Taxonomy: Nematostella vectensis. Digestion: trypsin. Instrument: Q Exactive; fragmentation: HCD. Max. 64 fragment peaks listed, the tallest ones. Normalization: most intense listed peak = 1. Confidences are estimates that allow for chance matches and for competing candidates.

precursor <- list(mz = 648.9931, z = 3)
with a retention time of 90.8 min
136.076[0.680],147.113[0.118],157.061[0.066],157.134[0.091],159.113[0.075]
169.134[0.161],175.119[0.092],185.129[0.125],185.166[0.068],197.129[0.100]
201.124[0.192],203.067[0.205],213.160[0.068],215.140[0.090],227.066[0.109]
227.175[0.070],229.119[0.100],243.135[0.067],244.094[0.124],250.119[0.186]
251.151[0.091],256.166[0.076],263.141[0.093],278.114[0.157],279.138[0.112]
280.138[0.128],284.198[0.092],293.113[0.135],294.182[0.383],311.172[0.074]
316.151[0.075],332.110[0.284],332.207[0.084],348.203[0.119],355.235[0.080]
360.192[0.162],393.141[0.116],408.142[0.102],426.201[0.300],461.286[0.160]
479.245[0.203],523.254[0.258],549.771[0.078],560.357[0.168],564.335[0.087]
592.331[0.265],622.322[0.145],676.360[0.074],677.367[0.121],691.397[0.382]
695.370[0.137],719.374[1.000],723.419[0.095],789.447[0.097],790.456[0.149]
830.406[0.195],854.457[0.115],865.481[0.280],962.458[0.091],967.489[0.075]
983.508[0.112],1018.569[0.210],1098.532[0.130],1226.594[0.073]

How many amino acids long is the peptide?
The peptide is 16 residues long.

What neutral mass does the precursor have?
Evaluating 3 × (m/z − 1.00728) gives 1943.957 Da.

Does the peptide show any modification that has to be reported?
Negative.

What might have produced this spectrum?
MPIHIVYEDQPVNDFK
Est. probability: 99%

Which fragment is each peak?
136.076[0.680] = immonium Y,147.113[0.118] = y1,157.061[0.066] = n/a,157.134[0.091] = n/a,159.113[0.075] = n/a
169.134[0.161] = internal PV-CO,175.119[0.092] = n/a,185.129[0.125] = n/a,185.166[0.068] = internal IV-CO,197.129[0.100] = internal PV
201.124[0.192] = n/a,203.067[0.205] = n/a,213.160[0.068] = internal IV,215.140[0.090] = n/a,227.066[0.109] = n/a
227.175[0.070] = n/a,229.119[0.100] = n/a,243.135[0.067] = n/a,244.094[0.124] = internal DQ,250.119[0.186] = n/a
251.151[0.091] = internal IH,256.166[0.076] = n/a,263.141[0.093] = internal VY,278.114[0.157] = n/a,279.138[0.112] = n/a
280.138[0.128] = n/a,284.198[0.092] = n/a,293.113[0.135] = internal YE,294.182[0.383] = y2,311.172[0.074] = internal PVN
316.151[0.075] = n/a,332.110[0.284] = n/a,332.207[0.084] = n/a,348.203[0.119] = internal PIH,355.235[0.080] = n/a
360.192[0.162] = y6^2+,393.141[0.116] = n/a,408.142[0.102] = internal YED,426.201[0.300] = internal PVND,461.286[0.160] = internal PIHI
479.245[0.203] = b4,523.254[0.258] = y4,549.771[0.078] = b9^2+,560.357[0.168] = internal PIHIV,564.335[0.087] = a5
592.331[0.265] = b5,622.322[0.145] = y5,676.360[0.074] = n/a,677.367[0.121] = n/a,691.397[0.382] = b6
695.370[0.137] = n/a,719.374[1.000] = y6,723.419[0.095] = internal PIHIVY,789.447[0.097] = n/a,790.456[0.149] = n/a
830.406[0.195] = y7-NH3,854.457[0.115] = b7,865.481[0.280] = n/a,962.458[0.091] = y8,967.489[0.075] = n/a
983.508[0.112] = b8,1018.569[0.210] = n/a,1098.532[0.130] = b9,1226.594[0.073] = b10

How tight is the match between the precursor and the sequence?
Since the calculated m/z is 648.9890, the error works out to +6.3 ppm.

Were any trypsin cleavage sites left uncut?
The peptide contains none.

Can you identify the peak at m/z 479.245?
m/z 479.245 represents b4, namely the first 4 residues (MPIH), charge 1+.